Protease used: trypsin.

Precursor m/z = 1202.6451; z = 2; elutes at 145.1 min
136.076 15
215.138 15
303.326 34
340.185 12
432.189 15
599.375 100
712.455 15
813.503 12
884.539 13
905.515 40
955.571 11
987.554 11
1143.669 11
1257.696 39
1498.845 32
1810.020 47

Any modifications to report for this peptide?
Yes. What should be reported: carbamidomethylation on C4.

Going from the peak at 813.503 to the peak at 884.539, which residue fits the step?
For a gap of 71.036, the match is alanine (A), with residue mass 71.037.

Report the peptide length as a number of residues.
Peptide length = 23 residues.

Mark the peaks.
599.375 (y5); 712.455 (y6 +L); 813.503 (y7 +T); 884.539 (y8 +A); 955.571 (y9 +A); 1257.696 (y12 +NST); 1498.845 (y15 +GAI); 1810.020 (y18 +PLT); 905.515 (y18²⁺); 215.138 (b2 +TL); 432.189 (b4 +GC(cam)); 340.185 (internal LPE); 136.076 (imm Y)

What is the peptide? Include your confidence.
#1 TLGC(cam)YPLTGAINSTAATLPEIIK [very strong, 99%]